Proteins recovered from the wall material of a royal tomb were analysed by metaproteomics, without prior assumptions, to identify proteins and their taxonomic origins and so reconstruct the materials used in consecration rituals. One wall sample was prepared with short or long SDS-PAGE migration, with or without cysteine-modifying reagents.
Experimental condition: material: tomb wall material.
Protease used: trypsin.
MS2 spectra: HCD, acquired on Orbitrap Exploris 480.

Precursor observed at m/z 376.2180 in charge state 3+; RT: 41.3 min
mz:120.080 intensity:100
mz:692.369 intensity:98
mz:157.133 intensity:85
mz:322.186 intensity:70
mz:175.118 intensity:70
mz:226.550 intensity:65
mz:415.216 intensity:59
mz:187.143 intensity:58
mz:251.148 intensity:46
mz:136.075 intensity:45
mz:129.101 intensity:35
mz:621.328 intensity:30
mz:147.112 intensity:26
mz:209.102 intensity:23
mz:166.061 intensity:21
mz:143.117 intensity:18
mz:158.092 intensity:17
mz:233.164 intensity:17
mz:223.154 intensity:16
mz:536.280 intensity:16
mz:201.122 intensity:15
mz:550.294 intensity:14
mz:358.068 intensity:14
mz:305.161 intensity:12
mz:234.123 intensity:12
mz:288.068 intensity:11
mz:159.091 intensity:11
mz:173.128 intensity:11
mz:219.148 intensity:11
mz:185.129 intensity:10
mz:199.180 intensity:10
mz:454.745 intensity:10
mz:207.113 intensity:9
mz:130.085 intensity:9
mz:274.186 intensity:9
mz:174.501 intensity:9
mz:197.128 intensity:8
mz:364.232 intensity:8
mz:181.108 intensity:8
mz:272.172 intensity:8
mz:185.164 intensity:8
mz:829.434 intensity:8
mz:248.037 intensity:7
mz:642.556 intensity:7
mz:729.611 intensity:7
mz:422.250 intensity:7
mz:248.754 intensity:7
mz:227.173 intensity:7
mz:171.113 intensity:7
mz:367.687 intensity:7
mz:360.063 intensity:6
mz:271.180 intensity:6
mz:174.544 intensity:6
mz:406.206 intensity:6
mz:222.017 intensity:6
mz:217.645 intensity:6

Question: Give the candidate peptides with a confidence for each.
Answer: ALLHAAEVFR (prob. 0.99)

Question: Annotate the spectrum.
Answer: 120.080: immonium F | 692.369: y6 | 157.133: a2 | 322.186: y2 | 175.118: y1 | 415.216: y7++ | 251.148: internal LH | 621.328: y5 | 209.102: internal HA | 158.092: y1-NH3 | 223.154: internal LH-CO | 550.294: y4 | 305.161: y2-NH3 | 185.129: b2 | 199.180: internal LL-CO | 364.232: internal LLH | 181.108: internal HA-CO | 829.434: y7 | 227.173: internal LL | 406.206: y7-H2O++